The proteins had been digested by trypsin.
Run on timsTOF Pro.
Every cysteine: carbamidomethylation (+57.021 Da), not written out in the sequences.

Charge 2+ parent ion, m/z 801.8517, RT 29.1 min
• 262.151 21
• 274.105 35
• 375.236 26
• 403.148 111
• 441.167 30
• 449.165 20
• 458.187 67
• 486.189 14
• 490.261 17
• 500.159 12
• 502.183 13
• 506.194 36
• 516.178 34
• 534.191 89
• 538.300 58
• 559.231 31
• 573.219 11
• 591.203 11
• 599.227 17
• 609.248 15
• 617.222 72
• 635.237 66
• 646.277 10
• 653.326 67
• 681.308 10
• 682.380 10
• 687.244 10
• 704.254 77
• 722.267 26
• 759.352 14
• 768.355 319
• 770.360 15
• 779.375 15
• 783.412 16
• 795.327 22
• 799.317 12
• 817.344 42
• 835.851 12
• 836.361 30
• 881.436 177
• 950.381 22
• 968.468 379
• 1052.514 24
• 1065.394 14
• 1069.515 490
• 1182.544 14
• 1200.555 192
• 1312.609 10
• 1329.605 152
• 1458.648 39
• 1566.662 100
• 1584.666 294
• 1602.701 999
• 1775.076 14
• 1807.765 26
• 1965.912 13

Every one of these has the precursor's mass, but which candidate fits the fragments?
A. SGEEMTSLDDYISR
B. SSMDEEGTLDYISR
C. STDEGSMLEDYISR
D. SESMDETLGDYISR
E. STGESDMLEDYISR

Answer: A (SGEEMTSLDDYISR).

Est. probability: 99%
Peak identities: 262.151 = y2; 274.105 = b3; 375.236 = y3; 403.148 = b4; 506.194 = a5; 516.178 = b5-H2O; 534.191 = b5; 538.300 = y4; 617.222 = b6-H2O; 635.237 = b6; 653.326 = y5; 704.254 = b7-H2O; 722.267 = b7; 768.355 = y6; 817.344 = b8-H2O; 881.436 = y7; 950.381 = b9; 968.468 = y8; 1065.394 = b10; 1069.515 = y9; 1182.544 = y10-H2O; 1200.555 = y10; 1329.605 = y11; 1458.648 = y12; 1602.701 = parent